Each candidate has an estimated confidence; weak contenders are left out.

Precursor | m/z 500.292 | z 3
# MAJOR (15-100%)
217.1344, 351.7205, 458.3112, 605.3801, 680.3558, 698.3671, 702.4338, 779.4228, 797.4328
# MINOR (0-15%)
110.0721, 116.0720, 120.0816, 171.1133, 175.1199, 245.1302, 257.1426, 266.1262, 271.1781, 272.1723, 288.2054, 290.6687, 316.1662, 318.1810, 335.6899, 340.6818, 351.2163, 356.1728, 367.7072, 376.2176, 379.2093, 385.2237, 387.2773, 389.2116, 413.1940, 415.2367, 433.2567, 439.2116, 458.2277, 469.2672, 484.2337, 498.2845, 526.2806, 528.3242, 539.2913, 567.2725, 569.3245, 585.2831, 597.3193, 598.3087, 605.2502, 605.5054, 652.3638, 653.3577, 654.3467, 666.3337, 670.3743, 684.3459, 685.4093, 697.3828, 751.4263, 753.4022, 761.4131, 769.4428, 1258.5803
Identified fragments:
702.4338	y6
605.3801	y5
458.3112	y4
351.7205	y6 2+
680.3558	b7-H2O
698.3671	b7
217.1344	int(PF-CO)
779.4228	b8-H2O
797.4328	b8
175.1199	y1
597.3193	b6
387.2773	y3
245.1302	int(PF)
526.2806	b5
316.1662	int(PFA)
379.2093	b4
110.0721	immonium H
271.1781	y2-NH3
498.2845	a5
670.3743	a7
120.0816	immonium F
288.2054	y2
351.2163	a4
340.6818	b7-H2O 2+
413.1940	int(GAHF)
769.4428	a8
415.2367	int(VPFA)
569.3245	a6
685.4093	y6-NH3
266.1262	int(GAH)
356.1728	int(AHF)
528.3242	int(PFAVL)
318.1810	int(FAV)
171.1133	b2
Interpretation: LGAHFATVPFAVLR (99%)
Modifications: none | Elemental formula: C72H111N19O16 | Theoretical neutral mass: 1497.8456 Da | Intensity explained: 87% | Protein: Probable transaldolase (tal, A0A8S0X336) | Position in protein: 177-190 | Protein's organism: Acididesulfobacillus acetoxydans

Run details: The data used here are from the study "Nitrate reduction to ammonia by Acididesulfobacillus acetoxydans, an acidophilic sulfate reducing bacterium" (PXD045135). Origin (species): Acididesulfobacillus acetoxydans. Experimental condition: strain: DSM 29876; material: cells; medium: anoxic basal medium with glycerol and yeast extract; time: mid-exponential phase; treatment: nitrate as electron acceptor (20 mM nitrate). Proteolytic enzyme: trypsin. Fragment spectra were generated by HCD and measured on Orbitrap Exploris 480.